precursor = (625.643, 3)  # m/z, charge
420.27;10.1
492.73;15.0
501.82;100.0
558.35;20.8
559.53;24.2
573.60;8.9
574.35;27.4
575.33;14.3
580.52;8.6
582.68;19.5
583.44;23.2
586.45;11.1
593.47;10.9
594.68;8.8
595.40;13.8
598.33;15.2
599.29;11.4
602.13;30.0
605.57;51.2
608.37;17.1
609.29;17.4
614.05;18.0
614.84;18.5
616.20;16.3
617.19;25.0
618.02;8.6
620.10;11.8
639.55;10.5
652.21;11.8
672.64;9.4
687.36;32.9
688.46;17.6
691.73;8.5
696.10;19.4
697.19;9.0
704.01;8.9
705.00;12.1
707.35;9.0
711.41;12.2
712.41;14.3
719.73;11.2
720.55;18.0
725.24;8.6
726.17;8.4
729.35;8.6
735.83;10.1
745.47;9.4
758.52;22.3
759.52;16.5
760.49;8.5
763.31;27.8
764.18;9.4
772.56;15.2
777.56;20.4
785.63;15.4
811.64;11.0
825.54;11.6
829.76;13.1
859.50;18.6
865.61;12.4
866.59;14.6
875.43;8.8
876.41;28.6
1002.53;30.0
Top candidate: ASYFELYNEAIQDLAK 0.90
Modifications: none
Formula: C86H127N19O28
Calculated mass: 1873.9098 Da
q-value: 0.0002
Precursor neutral mass: 1873.907 Da
Assigned peaks:
- 559.53: b9²⁺
- 574.35: y5
- 598.33: b5
- 639.55: y11²⁺
- 687.36: y6
- 688.46: y6 13C
- 704.01: y12²⁺
- 711.41: b6
- 758.52: y7
- 777.56: y13²⁺

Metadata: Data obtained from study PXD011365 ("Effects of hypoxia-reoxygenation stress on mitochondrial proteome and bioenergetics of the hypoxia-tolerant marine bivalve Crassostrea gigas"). Taxon: Magallana gigas. Recorded for this sample: material: gill mitochondria; extract: phosphoprotein-enriched mitochondrial proteins. Proteolysis was carried out with trypsin. MS2 resolution: low (0.5 m/z tolerance).